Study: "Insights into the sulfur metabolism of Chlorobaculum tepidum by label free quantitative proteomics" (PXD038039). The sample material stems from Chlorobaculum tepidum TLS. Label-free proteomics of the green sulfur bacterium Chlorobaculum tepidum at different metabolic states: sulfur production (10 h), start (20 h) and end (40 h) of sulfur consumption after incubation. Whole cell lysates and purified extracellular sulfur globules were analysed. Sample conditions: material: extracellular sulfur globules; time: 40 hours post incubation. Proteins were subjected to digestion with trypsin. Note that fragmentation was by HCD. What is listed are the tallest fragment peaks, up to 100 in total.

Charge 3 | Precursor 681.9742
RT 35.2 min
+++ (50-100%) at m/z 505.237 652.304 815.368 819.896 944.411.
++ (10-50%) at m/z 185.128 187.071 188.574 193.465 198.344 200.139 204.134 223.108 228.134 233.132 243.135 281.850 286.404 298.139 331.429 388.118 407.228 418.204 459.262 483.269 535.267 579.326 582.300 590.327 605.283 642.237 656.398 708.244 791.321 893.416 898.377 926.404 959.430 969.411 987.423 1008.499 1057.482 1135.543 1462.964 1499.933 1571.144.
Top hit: EEM[Oxidation]PREQAIEYFSNER, 0.99
Mods: oxidation on M3 | Elemental formula: C86H130N24O32S | Matched intensity: 59% | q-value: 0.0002 | Protein: Threonine--tRNA ligase (thrS, Q8KAN0) | Protein positions: 146-161 | Taxon: Chlorobaculum tepidum | Neutral mass: 2042.901 Da
Peaks accounted for:
| m/z | ion |
|---|---|
| 185.128 | internal-AI |
| 243.135 | internal-IE |
| 388.118 | b3-H2O |
| 418.204 | y3 |
| 505.237 | y4 |
| 582.300 | internal-PREQA |
| 652.304 | y5 |
| 815.368 | y6 |
| 819.896 | y13++ |
| 893.416 | y14++ |
| 898.377 | b7-H2O |
| 926.404 | y7-H2O |
| 944.411 | y7 |
| 959.430 | a8 |
| 969.411 | b8-H2O |
| 987.423 | b8 |